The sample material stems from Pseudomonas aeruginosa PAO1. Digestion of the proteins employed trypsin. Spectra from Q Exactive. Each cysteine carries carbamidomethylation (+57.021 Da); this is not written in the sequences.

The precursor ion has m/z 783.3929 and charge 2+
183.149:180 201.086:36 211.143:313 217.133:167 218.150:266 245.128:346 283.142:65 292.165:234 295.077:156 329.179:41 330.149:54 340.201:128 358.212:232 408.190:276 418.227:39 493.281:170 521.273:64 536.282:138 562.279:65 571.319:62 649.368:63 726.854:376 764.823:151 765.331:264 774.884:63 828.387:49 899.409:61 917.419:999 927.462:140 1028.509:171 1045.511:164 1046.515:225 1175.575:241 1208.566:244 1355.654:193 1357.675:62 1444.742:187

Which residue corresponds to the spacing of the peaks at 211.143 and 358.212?
That is a gap of 147.069, so it matches phenylalanine (F) (residue mass 147.068).

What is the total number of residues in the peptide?
The peptide has 14 residues.

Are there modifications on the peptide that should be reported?
Modifications to report: none.

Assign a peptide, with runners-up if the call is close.
LPFYKPEEGSAEAK
Confidence: 0.99

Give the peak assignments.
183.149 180 a2
201.086 36 AE internal
211.143 313 b2
217.133 167 PF-CO internal
218.150 266 y2
245.128 346 PF internal
283.142 65 ?
292.165 234 YK internal
295.077 156 ?
329.179 41 y3-H2O
330.149 54 ?
340.201 128 b3-H2O
358.212 232 b3
408.190 276 PFY internal
418.227 39 y4
493.281 170 a4
521.273 64 b4
536.282 138 PFYK internal
562.279 65 y6
571.319 62 ?
649.368 63 b5
726.854 376 y13++
764.823 151 ?
765.331 264 ?
774.884 63 parent-NH3++
828.387 49 ?
899.409 61 y9-H2O
917.419 999 y9
927.462 140 ?
1028.509 171 ?
1045.511 164 y10
1046.515 225 ?
1175.575 241 ?
1208.566 244 y11
1355.654 193 y12
1357.675 62 ?
1444.742 187 ?

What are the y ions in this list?
y2, y4, y6, y9, y10, y11, y12 and y13.

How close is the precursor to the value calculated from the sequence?
m/z calculated: 783.3959. Resulting error: -3.9 ppm.

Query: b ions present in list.
b2, b3, b4 and b5.

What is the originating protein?
Pyruvate dehydrogenase E1 component (aceE, Q59637), residues 430 to 443.